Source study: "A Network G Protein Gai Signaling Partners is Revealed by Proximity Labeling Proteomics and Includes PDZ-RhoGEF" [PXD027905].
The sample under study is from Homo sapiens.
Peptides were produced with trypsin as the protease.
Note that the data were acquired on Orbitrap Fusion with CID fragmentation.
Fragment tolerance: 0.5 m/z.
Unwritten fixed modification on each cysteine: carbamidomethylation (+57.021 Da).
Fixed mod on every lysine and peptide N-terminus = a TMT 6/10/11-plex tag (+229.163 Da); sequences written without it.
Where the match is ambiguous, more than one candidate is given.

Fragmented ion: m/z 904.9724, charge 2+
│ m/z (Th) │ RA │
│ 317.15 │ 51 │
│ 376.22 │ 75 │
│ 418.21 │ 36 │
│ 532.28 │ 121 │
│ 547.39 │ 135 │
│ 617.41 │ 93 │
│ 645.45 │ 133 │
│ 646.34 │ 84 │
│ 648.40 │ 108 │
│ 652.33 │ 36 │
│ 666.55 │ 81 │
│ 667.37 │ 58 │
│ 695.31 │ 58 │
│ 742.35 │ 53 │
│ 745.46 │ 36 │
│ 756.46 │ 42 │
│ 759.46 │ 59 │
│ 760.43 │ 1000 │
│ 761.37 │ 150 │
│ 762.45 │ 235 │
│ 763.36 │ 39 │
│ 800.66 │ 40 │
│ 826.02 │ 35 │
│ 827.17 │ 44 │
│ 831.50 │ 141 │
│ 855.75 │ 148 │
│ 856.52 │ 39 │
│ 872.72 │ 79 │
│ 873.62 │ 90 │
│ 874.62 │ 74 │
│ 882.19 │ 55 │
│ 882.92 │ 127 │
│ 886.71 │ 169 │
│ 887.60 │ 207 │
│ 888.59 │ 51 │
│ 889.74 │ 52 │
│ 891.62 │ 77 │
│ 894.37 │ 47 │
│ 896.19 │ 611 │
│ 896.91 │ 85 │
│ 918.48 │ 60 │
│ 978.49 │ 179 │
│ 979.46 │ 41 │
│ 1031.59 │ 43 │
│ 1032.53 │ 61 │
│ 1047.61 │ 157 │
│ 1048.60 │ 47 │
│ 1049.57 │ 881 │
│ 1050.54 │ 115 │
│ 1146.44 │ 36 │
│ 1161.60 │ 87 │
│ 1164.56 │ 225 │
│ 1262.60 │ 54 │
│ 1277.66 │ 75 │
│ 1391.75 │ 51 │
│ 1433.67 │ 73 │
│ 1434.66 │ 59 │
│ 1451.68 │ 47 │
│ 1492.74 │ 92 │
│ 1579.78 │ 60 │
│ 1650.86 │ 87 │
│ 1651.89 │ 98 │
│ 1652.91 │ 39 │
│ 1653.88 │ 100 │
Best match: STNLDASENTGNK
Conf.: confident, 99%
Close rivals: -
Matched intensity: 71% | Protein: Protein ELYS (AHCTF1, Q8WYP5) | Position in protein: 1908-1920 | Residues the ladder does not order: G11-N12
Explained peaks: {"b1+": 317.15, "y1+": 376.22, "b2+": 418.21, "b3+": 532.28, "y3+": 547.39, "a4+": 617.41, "b4+": 645.45, "y4+": 648.40, "b5-H2O+": 742.35, "y5-NH3+": 745.46, "b5+": 760.43, "b5+ 13C": 761.37, "y5+": 762.45, "y5+ 13C": 763.36, "b6+": 831.50, "y6+": 891.62, "prec-H2O++": 896.19, "b7+": 918.48, "y7+": 978.49, "y7+ 13C": 979.46, "y8-H2O+": 1031.59, "y8-NH3+": 1032.53, "b8+": 1047.61, "b8+ 13C": 1048.60, "y8+": 1049.57, "y8+ 13C": 1050.54, "b9+": 1161.60, "y9+": 1164.56, "b10+": 1262.60, "y10+": 1277.66, "y11+": 1391.75, "b12+": 1433.67, "b12+ 13C": 1434.66, "y12+": 1492.74}